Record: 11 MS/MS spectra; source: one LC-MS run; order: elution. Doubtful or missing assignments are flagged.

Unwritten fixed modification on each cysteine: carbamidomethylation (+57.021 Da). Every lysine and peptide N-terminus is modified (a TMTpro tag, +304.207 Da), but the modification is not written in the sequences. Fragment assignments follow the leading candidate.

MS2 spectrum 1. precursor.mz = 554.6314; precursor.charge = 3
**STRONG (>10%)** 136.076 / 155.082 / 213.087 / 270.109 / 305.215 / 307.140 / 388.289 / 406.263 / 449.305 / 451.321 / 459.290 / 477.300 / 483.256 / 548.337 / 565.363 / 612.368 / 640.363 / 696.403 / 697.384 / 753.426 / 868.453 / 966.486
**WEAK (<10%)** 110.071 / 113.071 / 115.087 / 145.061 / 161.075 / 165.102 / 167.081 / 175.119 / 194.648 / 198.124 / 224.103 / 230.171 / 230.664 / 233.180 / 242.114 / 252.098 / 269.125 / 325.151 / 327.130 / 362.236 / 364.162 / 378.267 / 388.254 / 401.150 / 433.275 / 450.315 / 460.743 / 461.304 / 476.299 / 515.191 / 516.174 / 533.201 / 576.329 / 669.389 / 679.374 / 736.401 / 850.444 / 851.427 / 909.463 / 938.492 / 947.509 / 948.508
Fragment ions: [(697.384, "b4"), (477.300, "b2"), (640.363, "b3"), (565.363, "y2"), (451.321, "y1"), (136.076, "imm Y"), (406.263, "b1"), (270.109, "GPN[Deamidated] internal"), (612.368, "a3"), (305.215, "whole tag"), (213.087, "PN[Deamidated] internal"), (868.453, "y5"), (483.256, "y6++"), (696.403, "y3"), (753.426, "y4"), (548.337, "y2-NH3"), (449.305, "a2"), (966.486, "b7"), (155.082, "GP internal"), (459.290, "b2-H2O"), (327.130, "GPN[Deamidated]G internal"), (851.427, "y5-NH3"), (938.492, "a7"), (679.374, "b4-H2O"), (669.389, "a4"), (909.463, "b6"), (378.267, "a1"), (401.150, "PN[Deamidated]GM internal"), (736.401, "y4-NH3"), (515.191, "PN[Deamidated]GMN internal")]
Call: TAYGPN[Deamidated]GMNK
Confidence in the match: almost certain
Calculated mass: 1660.8740 Da
Precursor error: -1.0 ppm
Cleavages seen: 9 of 9
Protein: T-complex protein 1 subunit theta (CCT8, P50990)
Protein positions: 45-54
Neutral mass: 1660.872 Da

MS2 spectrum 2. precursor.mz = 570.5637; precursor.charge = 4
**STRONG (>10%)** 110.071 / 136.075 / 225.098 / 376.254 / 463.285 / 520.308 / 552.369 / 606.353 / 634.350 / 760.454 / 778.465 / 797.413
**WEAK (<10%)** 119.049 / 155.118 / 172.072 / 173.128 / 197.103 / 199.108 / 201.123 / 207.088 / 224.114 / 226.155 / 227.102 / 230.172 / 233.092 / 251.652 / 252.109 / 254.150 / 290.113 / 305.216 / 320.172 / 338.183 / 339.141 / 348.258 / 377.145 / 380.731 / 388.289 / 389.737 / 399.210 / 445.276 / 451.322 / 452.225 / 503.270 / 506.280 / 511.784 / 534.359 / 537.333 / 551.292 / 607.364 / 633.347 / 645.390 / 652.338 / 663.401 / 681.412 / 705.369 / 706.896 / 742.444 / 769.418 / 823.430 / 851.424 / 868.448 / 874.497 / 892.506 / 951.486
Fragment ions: none made
Call: not identified
Neutral mass: 2278.226 Da

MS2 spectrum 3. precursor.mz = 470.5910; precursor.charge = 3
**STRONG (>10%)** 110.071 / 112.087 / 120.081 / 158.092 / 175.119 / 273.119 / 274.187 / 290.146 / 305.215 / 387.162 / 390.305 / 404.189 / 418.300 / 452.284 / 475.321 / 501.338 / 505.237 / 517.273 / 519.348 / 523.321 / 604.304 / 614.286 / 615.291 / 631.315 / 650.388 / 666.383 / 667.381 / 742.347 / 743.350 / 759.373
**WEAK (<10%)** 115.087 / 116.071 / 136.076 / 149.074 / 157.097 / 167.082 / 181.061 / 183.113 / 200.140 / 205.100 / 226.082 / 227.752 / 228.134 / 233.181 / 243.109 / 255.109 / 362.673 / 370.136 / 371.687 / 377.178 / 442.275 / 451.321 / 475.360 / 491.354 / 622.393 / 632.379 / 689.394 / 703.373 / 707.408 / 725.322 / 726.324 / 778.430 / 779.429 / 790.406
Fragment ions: [(519.348, "b2"), (175.119, "y1"), (418.300, "b1"), (501.338, "b2-H2O"), (631.315, "y5"), (404.189, "y3"), (743.350, "y6-NH3 isotope"), (305.215, "whole tag"), (742.347, "y6-NH3"), (517.273, "y4"), (390.305, "a1"), (650.388, "b3"), (759.373, "y6"), (158.092, "y1-NH3"), (387.162, "y3-NH3"), (290.146, "y2"), (615.291, "y5-NH3 isotope"), (112.087, "imm R-NH3"), (273.119, "y2-NH3"), (614.286, "y5-NH3"), (200.140, "NL-CO internal"), (228.134, "NL internal"), (491.354, "a2"), (632.379, "b3-H2O"), (243.109, "QN internal"), (622.393, "a3")]
Call: LTMQNLNDR picked at isotope +1
Confidence in the match: more likely than not
Next best: ITMQNLNDR picked at isotope +1 (less likely)
Mass alone cannot separate the I and L versions.
Neutral mass: 1408.751 Da (M+1 peak)

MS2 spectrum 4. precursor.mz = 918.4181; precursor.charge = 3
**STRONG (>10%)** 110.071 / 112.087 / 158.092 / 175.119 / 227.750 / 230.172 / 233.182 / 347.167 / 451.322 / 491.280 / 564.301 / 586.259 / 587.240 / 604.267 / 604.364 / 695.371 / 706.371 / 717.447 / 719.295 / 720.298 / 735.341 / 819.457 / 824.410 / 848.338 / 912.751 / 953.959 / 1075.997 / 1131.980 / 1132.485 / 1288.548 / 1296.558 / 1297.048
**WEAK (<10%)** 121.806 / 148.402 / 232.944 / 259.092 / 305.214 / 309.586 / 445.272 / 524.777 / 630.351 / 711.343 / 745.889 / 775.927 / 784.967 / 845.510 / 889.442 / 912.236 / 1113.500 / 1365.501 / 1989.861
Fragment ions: [(175.119, "y1"), (604.267, "y5"), (347.167, "y3"), (491.280, "b2"), (717.447, "b4"), (604.364, "b3"), (720.298, "y6 isotope"), (112.087, "imm R-NH3"), (587.240, "y5-NH3"), (719.295, "y6"), (586.259, "y5-H2O"), (848.338, "y7"), (158.092, "y1-NH3"), (845.510, "b5"), (630.351, "b8++"), (305.214, "whole tag")]
Call: ADLLQREEEEEEEEDQEGDR picked at isotope +1
Confidence in the match: almost certain
Calculated mass: 2751.2280 Da
Cleavages seen: 10 of 19
Protein: Periodic tryptophan protein 2 homolog (PWP2, Q15269)
Protein positions: 234-253
Neutral mass: 2752.232 Da (M+1 peak)

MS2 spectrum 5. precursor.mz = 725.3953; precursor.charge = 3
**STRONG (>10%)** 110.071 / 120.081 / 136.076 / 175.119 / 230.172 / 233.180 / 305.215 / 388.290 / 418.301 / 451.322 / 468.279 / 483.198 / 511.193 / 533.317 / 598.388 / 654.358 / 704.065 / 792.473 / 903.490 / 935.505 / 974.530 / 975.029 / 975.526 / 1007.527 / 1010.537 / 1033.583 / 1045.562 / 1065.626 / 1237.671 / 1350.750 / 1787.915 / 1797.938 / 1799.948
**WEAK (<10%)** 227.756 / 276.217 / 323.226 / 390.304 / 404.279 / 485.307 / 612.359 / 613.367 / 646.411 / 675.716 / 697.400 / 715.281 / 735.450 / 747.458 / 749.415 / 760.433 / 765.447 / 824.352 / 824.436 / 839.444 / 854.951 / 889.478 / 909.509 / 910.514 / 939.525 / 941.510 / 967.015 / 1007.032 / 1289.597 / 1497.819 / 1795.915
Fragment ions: [(704.065, "prec-CH4SO+++"), (451.322, "y1"), (305.215, "whole tag"), (533.317, "y6++"), (1237.671, "y8"), (1350.750, "y9"), (120.081, "imm F"), (1045.562, "b7-CH4SO"), (1065.626, "y6"), (1497.819, "y10"), (404.279, "y4++"), (613.367, "b3-CH4SO"), (485.307, "b2-CH4SO"), (749.415, "y10++"), (824.436, "b4"), (760.433, "b4-CH4SO")]
Call: PM[Oxidation]QFLGDEETVRK
Confidence in the match: almost certain
Calculated mass: 2173.1698 Da
Precursor error: -2.6 ppm
Cleavages seen: 6 of 12
Neutral mass: 2173.164 Da

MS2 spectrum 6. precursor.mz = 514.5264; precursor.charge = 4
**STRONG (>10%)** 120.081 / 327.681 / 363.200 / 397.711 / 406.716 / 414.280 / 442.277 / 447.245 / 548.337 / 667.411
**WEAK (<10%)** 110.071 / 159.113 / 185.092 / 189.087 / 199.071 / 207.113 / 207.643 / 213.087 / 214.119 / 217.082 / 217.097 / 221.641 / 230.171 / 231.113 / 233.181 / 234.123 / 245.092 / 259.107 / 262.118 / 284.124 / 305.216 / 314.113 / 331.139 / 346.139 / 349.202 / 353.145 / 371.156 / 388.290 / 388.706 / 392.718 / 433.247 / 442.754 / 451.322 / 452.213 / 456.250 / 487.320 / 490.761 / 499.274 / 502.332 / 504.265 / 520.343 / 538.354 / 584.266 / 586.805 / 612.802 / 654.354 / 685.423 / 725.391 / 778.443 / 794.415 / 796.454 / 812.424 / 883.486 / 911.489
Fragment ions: none made
Call: not identified
Neutral mass: 2054.076 Da

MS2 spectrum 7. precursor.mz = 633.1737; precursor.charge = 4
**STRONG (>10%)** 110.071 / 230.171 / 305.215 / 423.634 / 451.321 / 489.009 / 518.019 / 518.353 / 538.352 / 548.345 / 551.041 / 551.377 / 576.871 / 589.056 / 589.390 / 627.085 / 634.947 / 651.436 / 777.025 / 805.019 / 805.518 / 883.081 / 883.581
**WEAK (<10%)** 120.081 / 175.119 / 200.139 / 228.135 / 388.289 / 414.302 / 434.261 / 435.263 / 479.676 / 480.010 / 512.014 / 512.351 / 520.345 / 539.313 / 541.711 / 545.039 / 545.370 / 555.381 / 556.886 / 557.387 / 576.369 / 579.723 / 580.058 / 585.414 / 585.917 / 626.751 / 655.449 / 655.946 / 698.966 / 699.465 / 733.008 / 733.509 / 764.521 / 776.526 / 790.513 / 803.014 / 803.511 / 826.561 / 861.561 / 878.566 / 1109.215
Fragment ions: [(538.352, "y2"), (589.390, "b8+++ isotope"), (589.056, "b8+++"), (651.436, "y3"), (518.353, "b6+++ isotope"), (883.581, "b8++ isotope"), (451.321, "y1"), (518.019, "b6+++"), (634.947, "b3++"), (627.085, "b9+++ isotope"), (489.009, "b5+++"), (551.377, "b7+++ isotope"), (423.634, "b3+++"), (883.081, "b8++"), (777.025, "b6++ isotope"), (551.041, "b7+++"), (305.215, "whole tag"), (200.139, "NL-CO internal"), (733.509, "b5++ isotope"), (764.521, "y4"), (878.566, "y5"), (733.008, "b5++"), (776.526, "b6++"), (520.345, "y2-H2O"), (626.751, "b9+++"), (585.917, "b2++ isotope"), (585.414, "b2++"), (228.135, "NL internal")]
Call: KKVPVSVNLLSK picked at isotope +1
Confidence in the match: almost certain
Calculated mass: 2527.6572 Da
Cleavages seen: 9 of 11
Protein: Ribosomal L1 domain-containing protein 1 (RSL1D1, O76021)
Protein positions: 177-188
Neutral mass: 2528.666 Da (M+1 peak)

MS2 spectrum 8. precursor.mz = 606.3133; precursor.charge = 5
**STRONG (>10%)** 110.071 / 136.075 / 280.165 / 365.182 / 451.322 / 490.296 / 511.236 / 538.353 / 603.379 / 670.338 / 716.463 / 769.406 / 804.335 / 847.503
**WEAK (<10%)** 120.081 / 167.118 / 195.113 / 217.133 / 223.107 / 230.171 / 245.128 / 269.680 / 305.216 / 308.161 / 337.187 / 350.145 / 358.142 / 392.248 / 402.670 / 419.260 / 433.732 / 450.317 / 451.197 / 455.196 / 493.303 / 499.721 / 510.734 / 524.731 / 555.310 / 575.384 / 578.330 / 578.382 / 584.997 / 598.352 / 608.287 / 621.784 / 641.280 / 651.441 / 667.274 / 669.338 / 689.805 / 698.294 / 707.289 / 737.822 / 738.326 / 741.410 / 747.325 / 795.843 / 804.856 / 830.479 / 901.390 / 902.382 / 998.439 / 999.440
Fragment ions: [(670.338, "b3"), (538.353, "y2"), (769.406, "b4"), (451.322, "y1"), (110.071, "imm H"), (136.075, "imm Y"), (245.128, "PF internal"), (217.133, "PF-CO internal"), (120.081, "imm F"), (195.113, "PP internal"), (305.216, "whole tag"), (741.410, "a4"), (555.310, "b2"), (392.248, "b1"), (455.196, "PPME internal"), (667.274, "PPMEPD internal"), (167.118, "PP-CO internal"), (269.680, "y2++"), (651.441, "y3"), (350.145, "PDH internal"), (358.142, "PME internal")]
Call: SYDVPPPPMEPDHPFYSNISK picked at isotope +2
Confidence in the match: highly likely
Calculated mass: 3024.5188 Da
Cleavages seen: 7 of 20
Neutral mass: 3026.530 Da (M+2 peak)

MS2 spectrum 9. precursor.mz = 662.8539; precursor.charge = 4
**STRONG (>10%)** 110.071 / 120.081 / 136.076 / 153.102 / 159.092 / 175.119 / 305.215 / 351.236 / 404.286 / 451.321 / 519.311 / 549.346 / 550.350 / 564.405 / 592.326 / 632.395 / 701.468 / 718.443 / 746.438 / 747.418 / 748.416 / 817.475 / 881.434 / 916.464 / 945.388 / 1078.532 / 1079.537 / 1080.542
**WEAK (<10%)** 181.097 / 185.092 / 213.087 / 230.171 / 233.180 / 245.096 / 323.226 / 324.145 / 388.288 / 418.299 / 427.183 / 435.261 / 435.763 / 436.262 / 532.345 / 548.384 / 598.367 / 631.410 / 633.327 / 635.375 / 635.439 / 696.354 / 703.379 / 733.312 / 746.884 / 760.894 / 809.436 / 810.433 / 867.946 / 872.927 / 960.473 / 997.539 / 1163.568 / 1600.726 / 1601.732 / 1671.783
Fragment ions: [(110.071, "imm H"), (451.321, "y1"), (564.405, "y2"), (519.311, "b2"), (746.438, "b4"), (159.092, "imm W"), (632.395, "b3"), (305.215, "whole tag"), (718.443, "a4"), (817.475, "b5"), (351.236, "y3++"), (916.464, "y13++"), (404.286, "b1"), (701.468, "y3"), (213.087, "PD internal"), (810.433, "y11++"), (324.145, "WH internal"), (435.763, "y4-NH3++"), (185.092, "PD-CO internal"), (867.946, "y12++"), (760.894, "y10++")]
Call: VDINAPDVDVQGPDWHLK, carrying a sodium ion in place of a proton (+21.982 Da) at an undetermined site
Confidence in the match: highly likely
Protein: Neuroblast differentiation-associated protein AHNAK (AHNAK, Q09666)
Neutral mass: 2647.386 Da

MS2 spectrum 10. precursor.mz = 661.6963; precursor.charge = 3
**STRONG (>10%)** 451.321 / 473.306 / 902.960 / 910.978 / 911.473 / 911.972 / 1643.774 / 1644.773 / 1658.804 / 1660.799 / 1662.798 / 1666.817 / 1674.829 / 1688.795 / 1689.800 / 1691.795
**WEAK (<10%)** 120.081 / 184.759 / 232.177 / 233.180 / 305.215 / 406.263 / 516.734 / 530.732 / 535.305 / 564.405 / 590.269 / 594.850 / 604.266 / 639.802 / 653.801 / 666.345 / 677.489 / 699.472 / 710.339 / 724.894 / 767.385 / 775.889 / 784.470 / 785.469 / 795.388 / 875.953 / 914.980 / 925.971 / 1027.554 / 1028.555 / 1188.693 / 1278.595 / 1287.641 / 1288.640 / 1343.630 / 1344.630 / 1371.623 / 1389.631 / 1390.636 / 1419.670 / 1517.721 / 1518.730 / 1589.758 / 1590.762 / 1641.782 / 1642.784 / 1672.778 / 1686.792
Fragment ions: [(451.321, "y1"), (120.081, "imm F"), (564.405, "y2"), (305.215, "whole tag"), (535.305, "b2"), (594.850, "y7++"), (677.489, "y3"), (724.894, "y9++"), (1419.670, "b9"), (795.388, "b4"), (406.263, "b1"), (666.345, "b3"), (1188.693, "y7")]
Call: TEMENEFVLIK + a sodium ion in place of a proton (+21.982 Da) (site open)
Confidence in the match: about even
Neutral mass: 1982.067 Da

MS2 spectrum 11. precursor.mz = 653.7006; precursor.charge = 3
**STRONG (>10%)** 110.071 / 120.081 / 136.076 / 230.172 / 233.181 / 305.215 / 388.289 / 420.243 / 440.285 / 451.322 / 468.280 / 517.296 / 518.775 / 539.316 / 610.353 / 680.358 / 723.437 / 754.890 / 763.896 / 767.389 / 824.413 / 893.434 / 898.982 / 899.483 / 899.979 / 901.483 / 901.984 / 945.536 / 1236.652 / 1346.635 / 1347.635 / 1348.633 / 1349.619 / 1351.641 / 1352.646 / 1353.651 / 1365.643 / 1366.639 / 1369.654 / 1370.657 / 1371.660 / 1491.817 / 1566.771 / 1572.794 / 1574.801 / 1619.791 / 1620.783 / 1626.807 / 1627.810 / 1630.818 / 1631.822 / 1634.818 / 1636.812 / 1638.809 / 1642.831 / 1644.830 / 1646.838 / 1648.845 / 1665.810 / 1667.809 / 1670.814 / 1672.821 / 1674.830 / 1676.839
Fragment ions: [(136.076, "imm Y"), (451.322, "y1"), (305.215, "whole tag"), (945.536, "y5"), (468.280, "b1"), (610.353, "b3"), (120.081, "imm F"), (723.437, "b4"), (539.316, "b2"), (440.285, "a1"), (1236.652, "y7"), (1491.817, "y10")]
Call: YAALYQPLFDK + a sodium ion in place of a proton (+21.982 Da) (site open)
Confidence in the match: about even
Neutral mass: 1958.080 Da

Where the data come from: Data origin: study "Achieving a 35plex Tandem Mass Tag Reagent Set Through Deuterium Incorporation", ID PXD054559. This one is from Homo sapiens. The sample: material: cells. Enzyme used for proteolysis: trypsin. These are HCD spectra.